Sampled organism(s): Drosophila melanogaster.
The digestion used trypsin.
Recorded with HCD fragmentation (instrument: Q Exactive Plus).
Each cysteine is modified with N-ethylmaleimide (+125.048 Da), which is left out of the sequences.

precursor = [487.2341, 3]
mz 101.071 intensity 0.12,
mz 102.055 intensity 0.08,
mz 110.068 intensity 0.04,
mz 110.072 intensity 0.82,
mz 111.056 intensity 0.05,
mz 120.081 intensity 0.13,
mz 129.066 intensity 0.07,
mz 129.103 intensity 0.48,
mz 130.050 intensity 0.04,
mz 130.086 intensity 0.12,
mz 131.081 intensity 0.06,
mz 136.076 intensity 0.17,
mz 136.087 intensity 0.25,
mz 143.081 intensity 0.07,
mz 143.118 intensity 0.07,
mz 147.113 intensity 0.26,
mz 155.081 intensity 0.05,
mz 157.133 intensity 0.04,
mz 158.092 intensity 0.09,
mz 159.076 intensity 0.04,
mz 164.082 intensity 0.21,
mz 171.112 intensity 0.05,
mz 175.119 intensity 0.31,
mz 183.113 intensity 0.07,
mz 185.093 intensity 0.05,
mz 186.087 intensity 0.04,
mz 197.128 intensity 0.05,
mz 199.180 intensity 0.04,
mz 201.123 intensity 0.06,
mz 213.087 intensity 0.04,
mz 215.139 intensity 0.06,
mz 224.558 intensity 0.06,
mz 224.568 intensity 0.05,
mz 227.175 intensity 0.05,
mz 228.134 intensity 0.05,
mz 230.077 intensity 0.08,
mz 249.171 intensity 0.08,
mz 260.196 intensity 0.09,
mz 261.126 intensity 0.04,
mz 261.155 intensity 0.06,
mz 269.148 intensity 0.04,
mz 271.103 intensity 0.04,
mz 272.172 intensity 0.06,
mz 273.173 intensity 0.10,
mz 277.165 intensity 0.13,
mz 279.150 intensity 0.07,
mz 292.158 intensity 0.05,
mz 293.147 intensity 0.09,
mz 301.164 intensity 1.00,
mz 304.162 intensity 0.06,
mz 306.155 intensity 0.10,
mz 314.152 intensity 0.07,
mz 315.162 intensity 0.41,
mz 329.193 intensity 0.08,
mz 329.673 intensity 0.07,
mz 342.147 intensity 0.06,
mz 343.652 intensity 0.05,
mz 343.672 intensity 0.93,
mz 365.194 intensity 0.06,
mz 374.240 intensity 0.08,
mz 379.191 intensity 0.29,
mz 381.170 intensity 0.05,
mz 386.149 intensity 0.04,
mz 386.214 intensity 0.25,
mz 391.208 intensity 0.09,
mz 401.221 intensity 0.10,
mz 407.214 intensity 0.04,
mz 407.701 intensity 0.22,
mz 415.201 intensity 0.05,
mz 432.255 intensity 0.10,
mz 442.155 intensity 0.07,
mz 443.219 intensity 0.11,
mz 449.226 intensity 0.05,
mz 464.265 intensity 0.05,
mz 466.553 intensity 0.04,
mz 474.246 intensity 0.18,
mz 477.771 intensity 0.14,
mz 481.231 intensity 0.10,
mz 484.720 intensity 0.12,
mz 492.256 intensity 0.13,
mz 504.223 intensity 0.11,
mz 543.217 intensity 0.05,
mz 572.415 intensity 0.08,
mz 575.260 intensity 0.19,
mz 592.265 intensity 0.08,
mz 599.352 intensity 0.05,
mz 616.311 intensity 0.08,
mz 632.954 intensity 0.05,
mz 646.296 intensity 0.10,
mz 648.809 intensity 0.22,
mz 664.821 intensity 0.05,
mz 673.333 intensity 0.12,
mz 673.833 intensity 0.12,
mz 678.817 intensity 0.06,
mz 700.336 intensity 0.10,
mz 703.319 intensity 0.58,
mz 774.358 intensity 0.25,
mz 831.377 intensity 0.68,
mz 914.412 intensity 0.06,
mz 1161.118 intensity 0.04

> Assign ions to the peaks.
ion	m/z
int(GA-CO)	101.07
Imm-H	110.07
int(GA)	129.07
a1	136.09
int(AA)	143.08
y1-NH3	158.09
b1	164.08
y1	175.12
int(GAG)	186.09
int(LN)	228.13
a2	249.17
b2	277.17
b5-H2O²⁺	306.16
b5²⁺	315.16
y6-NH3²⁺	343.65
b6²⁺	343.67
b7²⁺	379.19
y2-NH3	386.15
b3	391.21
b8²⁺	407.70
b9²⁺	443.22
a4	464.27
b4-H2O	474.25
parent-H2O³⁺	481.23
y9²⁺	484.72
b4	492.26
y3	504.22
y4	575.26
y11²⁺	592.27
y5	646.30
y12²⁺	648.81
y6	703.32
y7	774.36
y8	831.38

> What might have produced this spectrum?
1. (+26)-HLNTHGAGAATCR 90%

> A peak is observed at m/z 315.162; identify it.
That's b5²⁺ at m/z 315.162, in other words the first 5 residues (HLNTH), charge 2+.

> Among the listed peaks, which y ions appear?
y1, y3, y4, y5, y6, y7, y8, y9, y11 and y12.